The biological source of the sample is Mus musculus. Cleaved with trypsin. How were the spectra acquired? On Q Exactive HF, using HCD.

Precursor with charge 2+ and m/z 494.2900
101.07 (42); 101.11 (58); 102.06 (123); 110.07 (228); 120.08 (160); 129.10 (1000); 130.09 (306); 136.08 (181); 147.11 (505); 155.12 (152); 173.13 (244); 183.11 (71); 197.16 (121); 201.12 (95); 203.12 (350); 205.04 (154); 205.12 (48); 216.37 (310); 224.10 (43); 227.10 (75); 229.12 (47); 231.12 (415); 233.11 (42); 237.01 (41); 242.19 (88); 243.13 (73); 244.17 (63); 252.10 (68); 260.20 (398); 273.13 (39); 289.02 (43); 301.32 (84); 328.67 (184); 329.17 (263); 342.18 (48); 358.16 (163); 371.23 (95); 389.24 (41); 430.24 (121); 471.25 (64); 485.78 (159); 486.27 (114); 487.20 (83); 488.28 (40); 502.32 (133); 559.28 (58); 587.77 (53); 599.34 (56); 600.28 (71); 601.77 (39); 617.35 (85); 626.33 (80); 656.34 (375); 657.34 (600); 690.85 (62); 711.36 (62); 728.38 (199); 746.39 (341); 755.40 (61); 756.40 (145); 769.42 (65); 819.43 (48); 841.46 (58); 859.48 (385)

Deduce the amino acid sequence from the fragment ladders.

For the precursor at m/z 494.2900 in charge state 2+, the neutral mass is 986.565 Da.

The y series is read from the C-terminus and starts from water plus a proton (19.018):
y1 147.11: +128.09 = K
y2 260.20: +113.09 = L/I
y3 389.24: +129.04 = E
y4 502.32: +113.08 = L/I
y5 617.35: +115.03 = D
y6 746.39: +129.04 = E
y7 859.48: +113.09 = L/I
Intact peptide (MH+) less the final y ion: 128.09 = K

The b series is read from the N-terminus and starts from a proton (1.007):
b2 242.19: +241.18 = possibly K + L/I (order not shown)
b3 371.23: +129.04 = E
b5 599.34: +228.11 = possibly D + L/I, or E + V, or M + P (order not shown)
b6 728.38: +129.04 = E
b7 841.46: +113.08 = L/I
MH+ minus water minus the last b ion: 128.10 = K

The peptide assignment is KLEDLELK, for which the calculated mass is 986.565 Da. Note that the steps do not separate L from I.

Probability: 0.99
Fragment matches: 147.11 is y1, 260.20 is y2, 389.24 is y3, 502.32 is y4, 617.35 is y5, 746.39 is y6, 859.48 is y7, 430.24 is y7++, 242.19 is b2, 371.23 is b3, 599.34 is b5, 728.38 is b6, 841.46 is b7, 129.10 is y1-H2O, 130.09 is y1-NH3, 711.36 is b6-NH3, 101.11 is a1, 485.78 is precursor-NH3++, 358.16 is int. LED, 471.25 is int. LEDL, 102.06 is imm. E